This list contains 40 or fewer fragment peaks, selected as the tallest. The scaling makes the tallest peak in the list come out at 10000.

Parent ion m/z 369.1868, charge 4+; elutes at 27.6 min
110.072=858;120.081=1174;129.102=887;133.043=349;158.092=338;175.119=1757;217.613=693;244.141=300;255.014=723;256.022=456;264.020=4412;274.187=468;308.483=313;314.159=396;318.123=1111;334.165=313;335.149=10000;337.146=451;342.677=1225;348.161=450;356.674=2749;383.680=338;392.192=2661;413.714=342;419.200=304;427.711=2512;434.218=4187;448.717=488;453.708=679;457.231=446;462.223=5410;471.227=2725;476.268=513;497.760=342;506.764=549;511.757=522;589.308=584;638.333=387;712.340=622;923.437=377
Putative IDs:
#1 KW[+31.9898]DLHAASVVC[+57.0215]R (good)
Calculated mass: 1472.7194 Da | Precursor error: -0.9 ppm | Cleavages seen: 7 of 11 | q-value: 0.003 | Protein: Lysyl oxidase homolog 3 (LOXL3, P58215) | Location: 335-346 | Protein's organism: Homo sapiens | Precursor neutral mass: 1472.718 Da | Residues the ladder does not order: K1-H5
Peak labels:
110.072=858 "imm(H)";120.081=1174 "?";129.102=887 "?";133.043=349 "imm(C(cam))";158.092=338 "y1-NH3";175.119=1757 "y1";217.613=693 "y3^2";244.141=300 "?";255.014=723 "?";256.022=456 "?";264.020=4412 "?";274.187=468 "?";308.483=313 "?";314.159=396 "?";318.123=1111 "y2-NH3";334.165=313 "?";335.149=10000 "y2";337.146=451 "?";342.677=1225 "?";348.161=450 "b5-NH3^2";356.674=2749 "b5^2";383.680=338 "b6-NH3^2";392.192=2661 "b6^2";413.714=342 "?";419.200=304 "b7-NH3^2";427.711=2512 "b7^2";434.218=4187 "y3";448.717=488 "?";453.708=679 "?";457.231=446 "?";462.223=5410 "b8-H2O^2";471.227=2725 "b8^2";476.268=513 "?";497.760=342 "?";506.764=549 "?";511.757=522 "b9-H2O^2";589.308=584 "?";638.333=387 "?";712.340=622 "b5";923.437=377 "b8-H2O"

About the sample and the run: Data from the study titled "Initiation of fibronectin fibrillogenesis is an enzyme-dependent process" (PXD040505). This one is from Homo sapiens. Protease for the digest: trypsin. The data were collected using HCD fragmentation.